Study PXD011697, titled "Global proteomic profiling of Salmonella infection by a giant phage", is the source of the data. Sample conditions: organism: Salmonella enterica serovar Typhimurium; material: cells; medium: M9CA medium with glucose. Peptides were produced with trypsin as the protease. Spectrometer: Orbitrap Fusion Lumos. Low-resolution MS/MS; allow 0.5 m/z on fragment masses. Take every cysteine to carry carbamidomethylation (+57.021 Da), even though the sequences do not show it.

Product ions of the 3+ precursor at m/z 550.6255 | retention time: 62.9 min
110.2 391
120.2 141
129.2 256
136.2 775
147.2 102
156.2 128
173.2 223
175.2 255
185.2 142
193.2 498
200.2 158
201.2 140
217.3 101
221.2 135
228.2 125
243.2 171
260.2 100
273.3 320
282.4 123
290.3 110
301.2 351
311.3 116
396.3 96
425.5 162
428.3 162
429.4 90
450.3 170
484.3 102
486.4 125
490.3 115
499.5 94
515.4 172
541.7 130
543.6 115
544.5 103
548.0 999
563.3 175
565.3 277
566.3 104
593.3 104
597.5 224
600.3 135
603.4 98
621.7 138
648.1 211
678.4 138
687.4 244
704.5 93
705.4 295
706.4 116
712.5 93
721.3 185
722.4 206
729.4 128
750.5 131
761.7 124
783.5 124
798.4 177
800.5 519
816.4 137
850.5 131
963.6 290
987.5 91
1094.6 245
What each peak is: 175.2 y1 +R; 593.3 y5; 722.4 y6 +E; 850.5 y7 +K; 499.5 y8++ +F; 1094.6 y9 +P; 548.0 y9++; 597.5 y10++ +V; 648.1 y11++ +T; 704.5 y12++ +I; 761.7 y13++ +N; 129.2 b2 +GA; 243.2 b3 +N; 800.5 b8; 228.2 y2-H2O; 705.4 y6-NH3; 729.4 b14-H2O++; 120.2 imm F; 706.4 y6-NH3 iso1
Possible sequences: {"GANITVPFKEEAFAR": 0.99}
Modified residues: none | Monoisotopic mass: 1648.8573 Da | Precursor error: -1.6 ppm | Intensity explained: 36% | Bonds covered: 10 of 14 | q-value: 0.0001 | Stretches of unproven order: G1-A2, E11-A14